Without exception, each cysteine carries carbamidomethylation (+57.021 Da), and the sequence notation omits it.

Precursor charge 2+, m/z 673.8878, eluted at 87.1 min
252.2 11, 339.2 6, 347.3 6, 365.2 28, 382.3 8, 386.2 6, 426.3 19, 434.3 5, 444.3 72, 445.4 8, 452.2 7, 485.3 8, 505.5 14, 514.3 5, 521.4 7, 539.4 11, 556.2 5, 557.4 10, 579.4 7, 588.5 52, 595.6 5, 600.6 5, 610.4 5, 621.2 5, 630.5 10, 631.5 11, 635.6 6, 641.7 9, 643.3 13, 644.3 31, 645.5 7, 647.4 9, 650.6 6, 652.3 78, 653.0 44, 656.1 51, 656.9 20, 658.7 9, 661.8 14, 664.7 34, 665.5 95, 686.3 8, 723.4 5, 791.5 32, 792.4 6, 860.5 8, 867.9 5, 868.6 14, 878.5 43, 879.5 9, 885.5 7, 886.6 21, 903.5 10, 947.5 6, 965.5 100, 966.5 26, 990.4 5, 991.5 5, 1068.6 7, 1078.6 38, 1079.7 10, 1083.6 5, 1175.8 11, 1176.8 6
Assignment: [+43.0058]-KPISSFSIPTVK [0.85] / K[+43.0058]PISSFSIPTVK [0.05]
Calculated monoisotopic mass: 1345.7606 Da; Precursor error: +0.4 ppm; Share of listed intensity explained: 55%; Bond coverage: 9 of 11; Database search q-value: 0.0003; Protein match: Uncharacterized protein YxkC (yxkC, P94356); Residues: 98-109; Protein's organism: Bacillus subtilis
Peak labels under the best match:
m/z 965.5: y9
m/z 444.3: y4
m/z 588.5: y11^2
m/z 878.5: y8
m/z 1078.6: y10
m/z 664.7: precursor-H2O^2
m/z 791.5: y7
m/z 644.3: y6
m/z 365.2: b3-NH3
m/z 966.5: y9 isotope
m/z 426.3: y4-H2O
m/z 1175.8: y11
m/z 539.4: b5-NH3 or y5-H2O
m/z 252.2: b2-NH3
m/z 903.5: b8
m/z 1079.7: y10 isotope
m/z 557.4: y5
m/z 879.5: y8 isotope
m/z 860.5: y8-H2O
m/z 445.4: y4 isotope
m/z 382.3: b3
m/z 686.3: b6-NH3
m/z 645.5: y6 isotope
m/z 452.2: b4-NH3
m/z 885.5: b8-H2O
m/z 347.3: y3
m/z 947.5: y9-H2O
m/z 792.4: y7 isotope
m/z 1176.8: y11 isotope
m/z 556.2: b5
m/z 1083.6: b10-H2O

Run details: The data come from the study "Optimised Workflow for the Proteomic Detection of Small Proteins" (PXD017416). The biological material was derived from Bacillus subtilis subsp. subtilis str. 168. Recorded for this sample: strain: 168 trp+; material: cells; extract: Lys-C digest; method: LTQ Orbitrap Elite, CID. Acquired with CID fragmentation. Fragments were measured at unit resolution, so match them within 0.5 m/z.